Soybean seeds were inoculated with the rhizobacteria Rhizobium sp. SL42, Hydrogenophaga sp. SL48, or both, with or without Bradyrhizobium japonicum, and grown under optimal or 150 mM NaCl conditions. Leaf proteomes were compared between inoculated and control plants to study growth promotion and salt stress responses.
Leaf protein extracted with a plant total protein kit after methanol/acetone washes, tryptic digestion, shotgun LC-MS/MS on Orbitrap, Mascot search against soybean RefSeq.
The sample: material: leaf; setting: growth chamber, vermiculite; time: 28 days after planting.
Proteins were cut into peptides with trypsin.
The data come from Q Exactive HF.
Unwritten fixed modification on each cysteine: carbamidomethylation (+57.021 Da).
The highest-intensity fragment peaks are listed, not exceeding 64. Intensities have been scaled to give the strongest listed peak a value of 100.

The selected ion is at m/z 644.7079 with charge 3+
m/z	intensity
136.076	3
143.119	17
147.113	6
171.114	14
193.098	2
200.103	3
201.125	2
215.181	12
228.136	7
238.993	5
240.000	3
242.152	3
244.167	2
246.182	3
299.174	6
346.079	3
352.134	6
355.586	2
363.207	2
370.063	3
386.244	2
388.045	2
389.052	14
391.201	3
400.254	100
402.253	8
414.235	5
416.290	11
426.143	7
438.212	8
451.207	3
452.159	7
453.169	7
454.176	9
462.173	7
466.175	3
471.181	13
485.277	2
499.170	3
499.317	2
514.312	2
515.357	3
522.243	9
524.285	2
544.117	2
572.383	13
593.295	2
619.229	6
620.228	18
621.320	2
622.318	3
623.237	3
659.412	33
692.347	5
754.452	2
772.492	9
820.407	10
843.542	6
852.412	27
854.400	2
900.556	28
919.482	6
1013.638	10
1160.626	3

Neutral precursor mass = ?
With 1.00728 as the proton mass, (m/z − 1.00728) × 3 = 1931.102 Da.

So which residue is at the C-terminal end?
Lysine (K)

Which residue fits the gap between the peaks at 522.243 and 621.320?
Delta = 99.077; match: valine (V) (residue mass 99.068).

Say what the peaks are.
136.08 imm(Y)
143.12 a2
147.11 y1
171.11 b2
228.14 b3
242.15 int(LGA)
246.18 y2
299.17 int(VAQ)
352.13 int(GYM)
363.21 a4
391.20 b4
416.29 y4
451.21 int(VGYM)
515.36 y5
522.24 b5
572.38 y6
621.32 b6
659.41 y7
692.35 b7
772.49 y8
820.41 b8
843.54 y9
900.56 y10
919.48 b9
1013.64 y11
1160.63 b12

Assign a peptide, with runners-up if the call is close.
- AVGYMVAQVLGAISGVGLVK 90%

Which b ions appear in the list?
b2, b3, b4, b5, b6, b7, b8, b9 and b12.

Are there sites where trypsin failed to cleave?
No, none.

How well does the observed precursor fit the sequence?
The expected m/z is 644.7044, making the error +5.4 ppm.